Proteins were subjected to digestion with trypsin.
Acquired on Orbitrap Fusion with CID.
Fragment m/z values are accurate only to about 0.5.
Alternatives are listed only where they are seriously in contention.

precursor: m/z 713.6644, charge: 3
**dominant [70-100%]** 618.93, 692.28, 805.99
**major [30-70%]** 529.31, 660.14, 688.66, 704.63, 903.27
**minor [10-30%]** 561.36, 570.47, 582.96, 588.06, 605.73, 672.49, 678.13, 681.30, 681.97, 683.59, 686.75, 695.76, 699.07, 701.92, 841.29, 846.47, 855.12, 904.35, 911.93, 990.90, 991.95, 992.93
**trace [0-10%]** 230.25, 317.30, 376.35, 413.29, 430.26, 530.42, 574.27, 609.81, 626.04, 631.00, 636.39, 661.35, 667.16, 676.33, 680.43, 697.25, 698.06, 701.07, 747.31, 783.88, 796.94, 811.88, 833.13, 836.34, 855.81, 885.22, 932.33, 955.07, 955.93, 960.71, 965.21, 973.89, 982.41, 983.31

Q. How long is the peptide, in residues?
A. It has 17 residues.

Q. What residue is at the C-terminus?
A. Arginine, R.

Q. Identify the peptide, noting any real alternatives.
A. (tmt)-SPDFC(cam)ERDPTMGSPGTR (confidence 0.99)

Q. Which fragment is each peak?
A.
- y14(2+), 805.99
- b8(2+), 618.93
- y9, 903.27
- b3, 529.31
- y16(2+), 911.93
- y11(2+), 588.06
- y9 iso1, 904.35
- b7(2+), 561.36
- b13-18(2+), 846.47
- y6, 574.27
- b3 iso1, 530.42
- b6, 965.21
- b4, 676.33
- y4, 430.26
- b5, 836.34
- b12(2+), 811.88
- b15(2+), 932.33
- b9(2+), 667.16